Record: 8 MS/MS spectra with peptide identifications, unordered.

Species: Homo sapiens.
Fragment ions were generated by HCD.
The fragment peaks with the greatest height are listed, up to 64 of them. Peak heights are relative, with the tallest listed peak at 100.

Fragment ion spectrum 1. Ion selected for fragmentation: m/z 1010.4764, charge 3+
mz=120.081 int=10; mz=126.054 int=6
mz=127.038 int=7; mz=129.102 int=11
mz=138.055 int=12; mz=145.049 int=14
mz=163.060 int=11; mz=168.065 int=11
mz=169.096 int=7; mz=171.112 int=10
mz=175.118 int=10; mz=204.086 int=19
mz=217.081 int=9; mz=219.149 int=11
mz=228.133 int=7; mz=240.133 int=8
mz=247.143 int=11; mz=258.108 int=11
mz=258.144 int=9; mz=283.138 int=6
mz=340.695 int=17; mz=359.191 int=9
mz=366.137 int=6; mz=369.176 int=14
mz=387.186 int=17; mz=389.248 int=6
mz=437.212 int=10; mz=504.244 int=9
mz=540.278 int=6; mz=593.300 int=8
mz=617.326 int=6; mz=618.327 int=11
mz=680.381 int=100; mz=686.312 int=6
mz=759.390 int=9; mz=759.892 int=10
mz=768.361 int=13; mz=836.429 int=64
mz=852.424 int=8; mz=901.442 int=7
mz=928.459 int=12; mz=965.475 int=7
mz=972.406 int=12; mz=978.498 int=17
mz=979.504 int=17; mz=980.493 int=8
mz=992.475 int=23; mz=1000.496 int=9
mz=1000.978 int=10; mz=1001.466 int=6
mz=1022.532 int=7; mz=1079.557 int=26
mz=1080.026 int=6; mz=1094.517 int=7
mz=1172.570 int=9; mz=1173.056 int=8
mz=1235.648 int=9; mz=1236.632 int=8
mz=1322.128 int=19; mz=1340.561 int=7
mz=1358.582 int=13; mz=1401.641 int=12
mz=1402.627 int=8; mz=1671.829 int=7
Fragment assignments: y1 +R (175.12); y3 +LT (389.25); y6 +PGH (680.38); y6²⁺ (340.70); y8 +GD (852.42); y10 +GL (1022.53); y11 +G (1079.56); y11²⁺ (540.28); y13 +GV (1235.65); y13²⁺ (618.33); y16²⁺ +PGQ (759.39); y18²⁺ +PG (836.43); y22²⁺ (1000.50); y26²⁺ (1172.57); y29²⁺ +PAM (1322.13); b2 +LG (171.11); b3 +S (258.14); b4 +E (387.19); b7 +PAM (686.31); b15 (1358.58); b3-H2O (240.13); b4-H2O (369.18); b15-H2O (1340.56); a4 (359.19); PA internal (169.10); SE internal (217.08); GGL internal (228.13); GAE internal (258.11); PGQ internal (283.14); PGPGQ internal (437.21); y16²⁺ iso1 (759.89)
Match: LGSEPAMGESAAGAEPGPGQGVGGLGDPGHLTR
Probability correct: 90%
Modifications: none
Matched intensity: 58%

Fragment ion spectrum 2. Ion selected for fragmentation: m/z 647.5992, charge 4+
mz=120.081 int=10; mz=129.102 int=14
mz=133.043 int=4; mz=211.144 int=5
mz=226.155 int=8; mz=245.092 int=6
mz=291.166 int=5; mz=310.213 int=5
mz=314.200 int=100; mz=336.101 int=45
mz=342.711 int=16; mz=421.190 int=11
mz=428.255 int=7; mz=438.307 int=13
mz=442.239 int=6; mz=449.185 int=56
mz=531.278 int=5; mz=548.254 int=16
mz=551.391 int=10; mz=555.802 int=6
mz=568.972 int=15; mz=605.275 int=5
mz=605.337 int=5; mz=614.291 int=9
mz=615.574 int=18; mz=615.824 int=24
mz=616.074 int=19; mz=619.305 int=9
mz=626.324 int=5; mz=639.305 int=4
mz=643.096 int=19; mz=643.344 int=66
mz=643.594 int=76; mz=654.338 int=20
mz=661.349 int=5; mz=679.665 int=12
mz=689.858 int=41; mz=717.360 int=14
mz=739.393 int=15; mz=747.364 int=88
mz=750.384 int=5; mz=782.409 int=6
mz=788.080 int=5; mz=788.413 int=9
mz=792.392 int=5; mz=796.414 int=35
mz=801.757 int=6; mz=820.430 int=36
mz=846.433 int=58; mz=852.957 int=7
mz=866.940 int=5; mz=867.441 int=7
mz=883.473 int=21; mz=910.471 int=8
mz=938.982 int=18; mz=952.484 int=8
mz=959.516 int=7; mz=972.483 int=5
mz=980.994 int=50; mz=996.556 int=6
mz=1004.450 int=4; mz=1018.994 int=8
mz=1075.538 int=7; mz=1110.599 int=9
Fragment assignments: y6²⁺ (342.71); y11²⁺ (654.34); y12²⁺ +A (689.86); y13²⁺ +V (739.39); y14²⁺ +N (796.41); y14³⁺ (531.28); y15²⁺ +L (852.96); y15³⁺ (568.97); y16²⁺ +D (910.47); y17²⁺ +G (938.98); y17³⁺ (626.32); y18²⁺ +C[+57.0215] (1018.99); y18³⁺ (679.67); y19²⁺ +L (1075.54); y19³⁺ (717.36); y20³⁺ +V (750.38); y21³⁺ +L (788.08); y22³⁺ +P (820.43); y22⁴⁺ (615.57); b2 +KP (226.16); b4 +LV (438.31); b5 +L (551.39); b8 +C[+57.0215]GD (883.47); b8²⁺ (442.24); b9 +L (996.56); b10 +N (1110.60); b10²⁺ (555.80); b11²⁺ +V (605.34); b17²⁺ (952.48); y7-NH3 (782.41); b4-NH3²⁺ (211.14); precursor-H2O⁴⁺ (643.10); precursor-NH3⁴⁺ (643.34); PLV internal (310.21); immonium C(cam) (133.04); y22⁴⁺ iso1 (615.82); y22⁴⁺ iso2 (616.07); precursor-NH3⁴⁺ iso1 (643.59); y21³⁺ iso1 (788.41)
Match: KPLVLC[+57.0215]GDLNVAHEEIDLRNPKG
Probability correct: 99%
Modifications: carbamidomethylation on C6
Matched intensity: 54%

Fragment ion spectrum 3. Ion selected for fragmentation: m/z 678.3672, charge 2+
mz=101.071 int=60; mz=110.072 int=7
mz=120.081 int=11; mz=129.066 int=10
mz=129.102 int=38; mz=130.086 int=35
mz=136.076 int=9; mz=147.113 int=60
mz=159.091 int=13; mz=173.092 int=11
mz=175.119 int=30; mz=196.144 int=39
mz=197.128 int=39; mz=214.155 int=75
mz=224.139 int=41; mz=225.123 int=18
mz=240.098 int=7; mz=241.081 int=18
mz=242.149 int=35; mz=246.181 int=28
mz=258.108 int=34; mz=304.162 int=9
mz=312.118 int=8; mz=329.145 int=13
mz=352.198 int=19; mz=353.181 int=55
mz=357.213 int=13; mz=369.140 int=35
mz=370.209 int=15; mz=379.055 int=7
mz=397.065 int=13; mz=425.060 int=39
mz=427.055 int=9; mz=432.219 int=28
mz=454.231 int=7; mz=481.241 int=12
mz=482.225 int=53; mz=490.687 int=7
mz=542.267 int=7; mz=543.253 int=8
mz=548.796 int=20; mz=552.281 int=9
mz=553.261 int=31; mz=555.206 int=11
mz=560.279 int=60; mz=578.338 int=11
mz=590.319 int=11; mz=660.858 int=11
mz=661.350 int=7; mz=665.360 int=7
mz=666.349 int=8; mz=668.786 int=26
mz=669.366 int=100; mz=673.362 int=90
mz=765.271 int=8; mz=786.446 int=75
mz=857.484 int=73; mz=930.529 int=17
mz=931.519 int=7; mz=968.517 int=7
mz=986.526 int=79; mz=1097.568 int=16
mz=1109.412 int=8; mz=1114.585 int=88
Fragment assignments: y1 +R (175.12); y2 +E (304.16); y3 +Q (432.22); y4 +Q (560.28); y5 +L (673.36); y6 +L (786.45); y7 +A (857.48); y8 +E (986.53); y9 +Q (1114.59); b2 +QL (242.15); b3 +Q (370.21); y4-H2O (542.27); y4-NH3 (543.25); y8-H2O (968.52); y9-NH3 (1097.57); y9-H2O²⁺ (548.80); b2-H2O (224.14); b2-NH3 (225.12); b3-H2O (352.20); b3-NH3 (353.18); b4-H2O (481.24); b4-NH3 (482.23); b5-H2O (552.28); b5-NH3 (553.26); b6-H2O (665.36); b6-NH3 (666.35); a1 (101.07); a2 (214.16); precursor-H2O²⁺ (669.37); QE-H2O internal (240.10); QE internal (258.11); QEA internal (329.15)
Match: QLQEALLQQER
Probability correct: 99%
Modifications: none
Matched intensity: 67%

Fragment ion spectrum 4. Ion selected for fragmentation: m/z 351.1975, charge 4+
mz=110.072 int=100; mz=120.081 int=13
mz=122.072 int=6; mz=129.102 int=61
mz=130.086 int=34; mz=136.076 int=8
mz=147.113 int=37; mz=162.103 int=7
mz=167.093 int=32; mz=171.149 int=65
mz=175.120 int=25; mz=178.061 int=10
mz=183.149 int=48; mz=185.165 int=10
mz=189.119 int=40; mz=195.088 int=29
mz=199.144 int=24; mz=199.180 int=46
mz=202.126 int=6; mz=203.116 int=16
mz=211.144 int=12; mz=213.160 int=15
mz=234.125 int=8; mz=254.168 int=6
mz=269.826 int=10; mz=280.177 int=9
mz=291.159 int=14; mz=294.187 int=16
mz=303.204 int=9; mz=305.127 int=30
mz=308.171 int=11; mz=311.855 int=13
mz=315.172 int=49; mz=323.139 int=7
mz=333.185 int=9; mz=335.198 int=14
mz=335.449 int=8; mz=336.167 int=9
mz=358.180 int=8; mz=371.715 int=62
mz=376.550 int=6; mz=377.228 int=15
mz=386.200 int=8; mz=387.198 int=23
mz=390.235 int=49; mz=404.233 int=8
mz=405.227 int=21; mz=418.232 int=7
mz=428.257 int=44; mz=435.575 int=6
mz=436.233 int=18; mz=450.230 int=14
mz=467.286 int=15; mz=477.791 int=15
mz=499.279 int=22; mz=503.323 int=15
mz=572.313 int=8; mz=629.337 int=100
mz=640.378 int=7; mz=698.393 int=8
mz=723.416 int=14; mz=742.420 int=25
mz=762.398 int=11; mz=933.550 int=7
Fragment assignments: y1 +K (147.11); y3 +GV (303.20); y4 +S (390.24); y5 +L (503.32); y6 +H (640.38); y9²⁺ +PIM[+15.9949] (499.28); y9³⁺ (333.19); y12³⁺ +IGH (435.58); b2 +PI (211.14); b4 +GH (405.23); b4²⁺ (203.12); b7 +PIM[+15.9949] (762.40); b8²⁺ +H (450.23); b11³⁺ +LSG (386.20); y1-H2O (129.10); y1-NH3 (130.09); y7-CH4SO (723.42); y9-CH4SO (933.55); a2 (183.15); a4 (377.23); precursor-CH4SO⁴⁺ (335.20); IGH internal (308.17); PIM[+15.9949] internal (358.18); immonium H (110.07); precursor-CH4SO⁴⁺ iso1 (335.45)
Match: PIGHPIM[+15.9949]HLSGVK
Probability correct: 99%
Modifications: oxidation on M7
Matched intensity: 40%

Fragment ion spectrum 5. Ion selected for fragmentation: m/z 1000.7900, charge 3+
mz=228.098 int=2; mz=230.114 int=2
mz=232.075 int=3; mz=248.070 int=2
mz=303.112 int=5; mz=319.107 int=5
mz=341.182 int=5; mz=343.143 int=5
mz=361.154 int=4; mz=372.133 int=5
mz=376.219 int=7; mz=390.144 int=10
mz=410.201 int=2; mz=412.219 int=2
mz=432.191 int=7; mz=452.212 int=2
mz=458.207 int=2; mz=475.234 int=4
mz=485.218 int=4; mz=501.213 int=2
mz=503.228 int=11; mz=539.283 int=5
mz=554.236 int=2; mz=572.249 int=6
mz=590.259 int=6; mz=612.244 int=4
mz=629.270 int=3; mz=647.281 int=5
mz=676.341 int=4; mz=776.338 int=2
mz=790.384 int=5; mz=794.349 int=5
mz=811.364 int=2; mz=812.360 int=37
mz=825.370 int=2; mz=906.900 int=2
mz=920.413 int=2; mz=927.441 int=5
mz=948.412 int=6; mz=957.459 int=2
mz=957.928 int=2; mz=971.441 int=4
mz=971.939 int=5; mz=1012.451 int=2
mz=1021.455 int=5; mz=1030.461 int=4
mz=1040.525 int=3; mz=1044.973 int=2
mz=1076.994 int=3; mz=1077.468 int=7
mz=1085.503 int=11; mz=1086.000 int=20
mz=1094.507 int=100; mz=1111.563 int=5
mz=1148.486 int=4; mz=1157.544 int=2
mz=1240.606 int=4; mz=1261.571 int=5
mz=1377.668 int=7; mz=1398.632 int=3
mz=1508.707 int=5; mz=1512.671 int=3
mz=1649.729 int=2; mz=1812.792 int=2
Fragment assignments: y3 +TQK (376.22); y4 +Y (539.28); y5 +H (676.34); y6 +N (790.38); y7 +H (927.44); y8 +L (1040.53); y9 +A (1111.56); y10 +E (1240.61); y11 +H (1377.67); y12 +M (1508.71); y16²⁺ (971.44); y17²⁺ +F (1044.97); y18²⁺ +V (1094.51); b13²⁺ (812.36); y18-H2O²⁺ (1085.50); y18-NH3²⁺ (1086.00); TQ internal (230.11); SC[+57.0215] internal (248.07); y16²⁺ iso1 (971.94)
Match: [+43.0058]-RWQQGNVFSC[+57.0215]SVMHEALHNHYTQK
Probability correct: 90%
Modifications: carbamylation on the N-terminus and carbamidomethylation on C10
Matched intensity: 58%

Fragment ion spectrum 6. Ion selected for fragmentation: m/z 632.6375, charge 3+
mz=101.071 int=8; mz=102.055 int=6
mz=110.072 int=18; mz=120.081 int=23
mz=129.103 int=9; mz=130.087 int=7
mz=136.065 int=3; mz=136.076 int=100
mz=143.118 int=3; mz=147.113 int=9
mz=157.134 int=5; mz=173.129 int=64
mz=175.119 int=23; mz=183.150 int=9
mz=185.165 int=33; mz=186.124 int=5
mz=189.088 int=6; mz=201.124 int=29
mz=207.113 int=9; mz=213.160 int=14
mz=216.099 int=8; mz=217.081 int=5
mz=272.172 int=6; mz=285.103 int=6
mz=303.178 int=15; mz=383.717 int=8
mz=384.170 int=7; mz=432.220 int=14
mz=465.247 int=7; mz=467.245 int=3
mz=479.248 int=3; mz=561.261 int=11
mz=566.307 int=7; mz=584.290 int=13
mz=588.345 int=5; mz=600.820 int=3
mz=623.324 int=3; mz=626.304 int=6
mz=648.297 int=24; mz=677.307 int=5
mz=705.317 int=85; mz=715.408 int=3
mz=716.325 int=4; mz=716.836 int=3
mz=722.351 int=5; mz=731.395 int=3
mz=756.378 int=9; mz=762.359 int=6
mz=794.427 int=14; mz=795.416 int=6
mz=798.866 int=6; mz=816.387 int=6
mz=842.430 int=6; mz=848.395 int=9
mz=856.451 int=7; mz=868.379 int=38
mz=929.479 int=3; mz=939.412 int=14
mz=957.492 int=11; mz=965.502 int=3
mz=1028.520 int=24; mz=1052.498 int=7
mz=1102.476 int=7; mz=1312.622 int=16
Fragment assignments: y1 +R (175.12); y2 +Q (303.18); y3 +E (432.22); y4 +E (561.26); y5 +S (648.30); y6 +G (705.32); y7 +Y (868.38); y8 +A (939.41); y9 +Y (1102.48); y11 +PI (1312.62); y13²⁺ +M[+15.9949]H (798.87); y14²⁺ +V (848.40); b2 +SL (201.12); b5 +VM[+15.9949]H (584.29); b7 +PI (794.43); b8 +Y (957.49); b8²⁺ (479.25); b9 +A (1028.52); y12-NH3²⁺ (716.84); a2 (173.13); LV-CO internal (185.17); SE-CO internal (189.09); LV internal (213.16); SE internal (217.08); M[+15.9949]H internal (285.10); VM[+15.9949]H internal (384.17); immonium Q (101.07); immonium E (102.06); immonium H (110.07); immonium Y (136.08)
Match: SLVM[+15.9949]HPIYAYGSEEQR
Probability correct: 99%
Modifications: oxidation on M4
Matched intensity: 75%

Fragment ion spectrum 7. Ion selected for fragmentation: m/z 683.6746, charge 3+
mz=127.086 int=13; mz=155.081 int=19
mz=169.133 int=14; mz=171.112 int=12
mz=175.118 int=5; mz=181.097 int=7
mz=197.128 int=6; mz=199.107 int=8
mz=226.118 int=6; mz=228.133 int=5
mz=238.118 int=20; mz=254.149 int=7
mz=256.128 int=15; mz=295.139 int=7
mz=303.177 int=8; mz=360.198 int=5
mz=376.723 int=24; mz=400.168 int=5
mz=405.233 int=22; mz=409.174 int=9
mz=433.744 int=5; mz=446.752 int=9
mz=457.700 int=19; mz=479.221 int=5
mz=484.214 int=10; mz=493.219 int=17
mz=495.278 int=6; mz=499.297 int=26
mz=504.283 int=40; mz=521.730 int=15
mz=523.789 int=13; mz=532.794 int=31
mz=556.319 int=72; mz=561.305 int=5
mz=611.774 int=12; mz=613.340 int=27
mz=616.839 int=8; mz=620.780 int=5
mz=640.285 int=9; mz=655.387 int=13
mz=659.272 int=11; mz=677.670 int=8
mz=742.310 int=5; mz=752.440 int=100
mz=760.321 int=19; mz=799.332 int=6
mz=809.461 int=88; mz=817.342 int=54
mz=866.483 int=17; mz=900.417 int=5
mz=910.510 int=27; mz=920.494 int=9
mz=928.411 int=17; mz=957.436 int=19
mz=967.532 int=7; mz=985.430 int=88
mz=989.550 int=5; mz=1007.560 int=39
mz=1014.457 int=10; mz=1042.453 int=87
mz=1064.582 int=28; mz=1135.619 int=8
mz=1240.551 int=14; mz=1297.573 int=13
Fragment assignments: y3 +ARG (303.18); y4 +G (360.20); y6 +PV (556.32); y7 +G (613.34); y9 +PV (809.46); y9²⁺ (405.23); y10 +G (866.48); y10²⁺ (433.74); y11 +T (967.53); y12 +P (1064.58); y12²⁺ (532.79); y13²⁺ +G (561.31); b8 (760.32); b10 +PA (928.41); b11 +G (985.43); b11²⁺ (493.22); b14 +PTG (1240.55); b14²⁺ (620.78); y12-H2O²⁺ (523.79); b8-H2O (742.31); b11-H2O²⁺ (484.21); b14-H2O²⁺ (611.77); a10 (900.42); a11 (957.44); precursor-H2O³⁺ (677.67); GP-CO internal (127.09); GP internal (155.08); PV-CO internal (169.13); PT-CO internal (171.11); PT-H2O internal (181.10); PV internal (197.13); PT internal (199.11); GPA internal (226.12); VGA internal (228.13); TGP-H2O internal (238.12); GPV internal (254.15); TGP internal (256.13)
Match: SGDRGETGPAGPTGPVGPVGARG
Probability correct: 90%
Modifications: none
Matched intensity: 54%

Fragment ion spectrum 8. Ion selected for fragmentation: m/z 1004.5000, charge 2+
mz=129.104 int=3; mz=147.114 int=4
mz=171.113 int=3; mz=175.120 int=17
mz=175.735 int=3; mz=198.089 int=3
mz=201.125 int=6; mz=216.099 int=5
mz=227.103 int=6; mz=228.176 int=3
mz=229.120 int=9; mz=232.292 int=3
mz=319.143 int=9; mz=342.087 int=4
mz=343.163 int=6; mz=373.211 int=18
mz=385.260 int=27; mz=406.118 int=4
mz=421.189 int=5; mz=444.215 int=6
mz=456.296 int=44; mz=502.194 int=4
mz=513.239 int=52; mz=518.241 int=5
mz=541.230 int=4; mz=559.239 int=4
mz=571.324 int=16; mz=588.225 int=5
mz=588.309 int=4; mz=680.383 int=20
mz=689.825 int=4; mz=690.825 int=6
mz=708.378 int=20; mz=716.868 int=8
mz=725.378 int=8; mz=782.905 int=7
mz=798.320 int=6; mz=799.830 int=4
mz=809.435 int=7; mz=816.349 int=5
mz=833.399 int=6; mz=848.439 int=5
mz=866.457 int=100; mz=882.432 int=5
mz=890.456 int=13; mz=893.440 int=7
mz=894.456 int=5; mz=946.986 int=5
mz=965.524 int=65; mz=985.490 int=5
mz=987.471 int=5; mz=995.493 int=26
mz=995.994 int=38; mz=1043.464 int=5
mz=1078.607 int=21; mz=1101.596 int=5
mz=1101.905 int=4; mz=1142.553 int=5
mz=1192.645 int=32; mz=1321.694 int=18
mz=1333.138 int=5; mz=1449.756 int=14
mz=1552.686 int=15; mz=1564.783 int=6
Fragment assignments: y1 +R (175.12); y3 +PI (385.26); y4 +A (456.30); y5 +D (571.32); y6 +H (708.38); y7 +T (809.44); y8 +G (866.46); y9 +V (965.52); y10 +L (1078.61); y11 +N (1192.65); y12 +E (1321.69); y13 +Q (1449.76); y13²⁺ (725.38); y14 +D (1564.78); y14²⁺ (782.91); y16²⁺ +NT (890.46); y17²⁺ +L (946.99); b2 +DL (229.12); b3 +N (343.16); b4 +T (444.22); b5 +D (559.24); b7 +QE (816.35); b9 +NL (1043.46); b10 +V (1142.55); b14 (1552.69); y8-H2O (848.44); y11-NH3²⁺ (588.31); y13-NH3²⁺ (716.87); b5-H2O (541.23); b7-H2O (798.32); a2 (201.13); precursor-H2O²⁺ (995.49); precursor-NH3²⁺ (995.99); NT-H2O internal (198.09); NT internal (216.10); HDAP internal (421.19)
Match: DLNTDQENLVGTHDAPIR
Probability correct: 99%
Modifications: none
Matched intensity: 74%